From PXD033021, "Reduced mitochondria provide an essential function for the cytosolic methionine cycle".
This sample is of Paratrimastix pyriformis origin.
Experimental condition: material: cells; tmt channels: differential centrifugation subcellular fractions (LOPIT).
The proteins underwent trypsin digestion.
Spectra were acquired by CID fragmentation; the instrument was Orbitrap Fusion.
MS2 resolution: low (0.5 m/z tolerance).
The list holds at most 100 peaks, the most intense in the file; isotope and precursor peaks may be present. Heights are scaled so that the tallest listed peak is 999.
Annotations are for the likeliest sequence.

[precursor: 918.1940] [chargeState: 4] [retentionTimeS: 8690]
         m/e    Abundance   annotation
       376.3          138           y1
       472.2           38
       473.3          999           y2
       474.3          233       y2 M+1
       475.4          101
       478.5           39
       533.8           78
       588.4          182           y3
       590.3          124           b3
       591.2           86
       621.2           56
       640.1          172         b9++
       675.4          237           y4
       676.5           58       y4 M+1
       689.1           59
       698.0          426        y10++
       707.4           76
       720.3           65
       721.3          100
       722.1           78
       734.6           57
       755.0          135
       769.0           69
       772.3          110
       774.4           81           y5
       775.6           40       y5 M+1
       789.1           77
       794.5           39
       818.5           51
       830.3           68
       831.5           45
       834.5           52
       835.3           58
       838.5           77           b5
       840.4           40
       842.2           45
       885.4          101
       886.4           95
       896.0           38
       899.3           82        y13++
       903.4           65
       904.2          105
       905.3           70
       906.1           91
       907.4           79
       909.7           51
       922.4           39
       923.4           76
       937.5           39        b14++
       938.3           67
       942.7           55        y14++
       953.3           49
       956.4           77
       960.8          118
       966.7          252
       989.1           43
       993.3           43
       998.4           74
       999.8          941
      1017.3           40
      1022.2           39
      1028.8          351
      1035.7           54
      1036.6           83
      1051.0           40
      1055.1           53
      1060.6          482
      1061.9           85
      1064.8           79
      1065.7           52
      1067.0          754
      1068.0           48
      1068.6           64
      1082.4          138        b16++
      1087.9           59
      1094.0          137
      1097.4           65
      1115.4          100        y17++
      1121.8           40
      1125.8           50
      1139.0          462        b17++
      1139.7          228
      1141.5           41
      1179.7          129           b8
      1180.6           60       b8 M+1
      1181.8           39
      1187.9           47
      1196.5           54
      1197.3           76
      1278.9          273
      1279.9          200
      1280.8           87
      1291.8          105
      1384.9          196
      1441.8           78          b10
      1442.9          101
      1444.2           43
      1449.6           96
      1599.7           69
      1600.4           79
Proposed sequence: [+229.1629]-EAC[+57.0215]TFDLLVYTDESC[+57.0215]EIPHAWEVSDPK[+229.1629]
Confidence: confident
Molecular formula: C157[13C]8H247N35[15N]2O53S2
Calculated mass: 3668.7420 Da
Precursor mass error: +1.3 ppm
Bonds covered: 14 of 26
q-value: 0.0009
Order taken from the database: E1-C3, T4-F5, D6-L8, T11-E13, C15-E16, P18-E22